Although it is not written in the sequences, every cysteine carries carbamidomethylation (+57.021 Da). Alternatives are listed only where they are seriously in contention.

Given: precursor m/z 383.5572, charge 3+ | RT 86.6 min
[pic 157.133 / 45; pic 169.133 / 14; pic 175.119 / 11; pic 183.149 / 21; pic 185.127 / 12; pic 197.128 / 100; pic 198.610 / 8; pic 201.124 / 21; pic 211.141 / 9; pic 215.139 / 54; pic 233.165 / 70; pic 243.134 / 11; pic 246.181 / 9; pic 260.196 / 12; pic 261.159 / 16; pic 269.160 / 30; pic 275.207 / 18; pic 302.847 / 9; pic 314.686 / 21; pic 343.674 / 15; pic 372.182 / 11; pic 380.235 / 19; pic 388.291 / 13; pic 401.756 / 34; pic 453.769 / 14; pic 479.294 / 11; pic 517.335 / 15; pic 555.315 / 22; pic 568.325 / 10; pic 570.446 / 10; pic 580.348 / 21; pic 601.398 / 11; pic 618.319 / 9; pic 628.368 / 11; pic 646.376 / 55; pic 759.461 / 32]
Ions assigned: a2 at 215.14, b2 at 243.13, y2 at 275.21, y7+++ at 302.85, y5-H2O++ at 314.69, y6++ at 380.24, y3 at 388.29, y7++ at 453.77, y4 at 517.34, y5-H2O at 628.37, y5 at 646.38, y6 at 759.46
Peptide matches:
1. EIFLEEIKK (99%)
Chemical formula: C54H89N11O16; Calculated monoisotopic mass: 1147.6489 Da; Precursor mass error: +0.8 ppm; Cleavages seen: 6 of 8; Organism: Aquifex aeolicus; Neutral mass: 1147.650 Da

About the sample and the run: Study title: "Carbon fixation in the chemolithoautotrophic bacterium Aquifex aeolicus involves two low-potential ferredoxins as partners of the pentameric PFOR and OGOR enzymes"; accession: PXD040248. The specimen is from Aquifex aeolicus. Experimental condition: strain: VF5; material: cells; medium: SME mineral medium with thiosulfate under H2/CO2; time: late exponential phase; extract: total protein extract (5% SDS), S-Trap digestion. The digest was prepared with trypsin. MS2 spectra: HCD, acquired on Q Exactive.